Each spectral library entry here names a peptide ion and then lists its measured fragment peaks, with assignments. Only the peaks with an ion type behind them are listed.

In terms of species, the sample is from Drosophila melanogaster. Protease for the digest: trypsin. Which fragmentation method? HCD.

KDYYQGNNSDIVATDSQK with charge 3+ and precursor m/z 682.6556
101.072, 6.1 (imm(Q))
129.103, 23.3 (y1-18)
130.087, 5.2 (y1-17)
136.076, 17.6 (imm(Y))
143.118, 5.6 (internal-VA-28)
147.113, 12.0 (y1)
171.114, 8.5 (internal-VA)
173.093, 4.4 (y3-17(2+))
185.165, 7.1 (internal-IV-28)
186.088, 6.4 (internal-QG)
201.124, 9.8 (internal-DI-28)
202.083, 3.2 (internal-NS)
203.067, 3.6 (internal-SD)
213.161, 3.2 (internal-IV)
216.099, 2.7 (internal-SQ)
226.119, 4.7 (b2-18)
229.119, 4.7 (internal-DI)
244.130, 9.5 (b2)
257.162, 4.1 (y2-18)
258.146, 6.4 (y2-17)
275.172, 6.1 (y2)
279.099, 4.1 (internal-DY)
292.130, 9.0 (internal-YQ)
362.205, 20.0 (y3)
365.692, 3.6 (y7-18(2+))
389.182, 3.5 (b3-18)
407.193, 9.0 (b3)
477.233, 10.3 (y4)
492.217, 2.8 (b8(2+))
535.731, 3.2 (b9(2+))
542.261, 3.7 (a4)
560.270, 3.0 (y5-18)
570.260, 13.3 (b4)
578.280, 35.5 (y5)
584.732, 3.8 (b10-17(2+))
593.244, 3.0 (b10(2+))
631.305, 11.3 (y6-18)
649.318, 100.0 (y6)
680.308, 4.4 (b5-18)
698.316, 16.0 (b5)
730.376, 7.1 (y7-18)
748.387, 91.5 (y7)
755.338, 5.9 (b6)
852.357, 4.1 (b7-17)
861.475, 16.7 (y8)
869.382, 5.6 (b7)
966.402, 4.5 (b8-17)
976.493, 13.5 (y9)
983.426, 3.7 (b8)
1063.534, 5.7 (y10)
1070.453, 3.0 (b9)
1168.462, 15.3 (b10-17)
1185.486, 60.6 (b10)
1281.548, 4.7 (b11-17)
1298.572, 13.3 (b11)
Est. probability: 0.99

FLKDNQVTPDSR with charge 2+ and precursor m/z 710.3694
120.081, 29.9 (imm(F))
158.093, 6.9 (y1-17)
175.120, 20.2 (y1)
233.166, 33.4 (a2)
261.160, 10.5 (b2)
262.152, 100.0 (y2)
474.232, 26.3 (y4)
575.282, 33.7 (y5)
580.291, 7.6 (y10(2+))
674.350, 23.2 (y6)
916.452, 17.5 (y8)
1031.481, 39.9 (y9)
1158.581, 10.4 (b10)
1159.576, 25.4 (y10)
Est. probability: 0.99

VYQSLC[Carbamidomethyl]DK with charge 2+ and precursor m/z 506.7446
101.072, 12.5 (imm(Q))
129.103, 7.4 (y1-18)
130.087, 3.5 (y1-17)
133.044, 6.6 (imm(C(cam)))
136.076, 100.0 (imm(Y))
147.113, 7.3 (y1)
173.129, 1.4 (internal-SL-28)
183.114, 1.9 (internal-SL-18)
198.088, 1.4 (internal-QS-18)
201.124, 14.3 (internal-SL)
216.099, 1.8 (internal-QS)
235.145, 67.2 (a2)
244.130, 2.0 (y2-18)
262.141, 10.8 (y2)
263.140, 11.8 (b2)
276.066, 6.2 (internal-C[Carbamidomethyl]D)
292.130, 7.4 (internal-YQ)
311.173, 1.8 (internal-QSL-18)
329.183, 3.4 (internal-QSL)
361.154, 2.3 (internal-SLC[Carbamidomethyl])
366.672, 3.1 (y6-18(2+))
379.163, 1.4 (internal-YQS)
389.151, 2.2 (internal-LC[Carbamidomethyl]D)
391.199, 1.9 (b3)
404.160, 3.4 (y3-18)
405.143, 1.3 (y3-17)
422.172, 28.0 (y3)
476.184, 2.0 (internal-SLC[Carbamidomethyl]D)
535.256, 12.2 (y4)
622.289, 44.2 (y5)
732.338, 14.7 (y6-18)
750.348, 33.2 (y6)
913.412, 22.8 (y7)
Est. probability: 0.99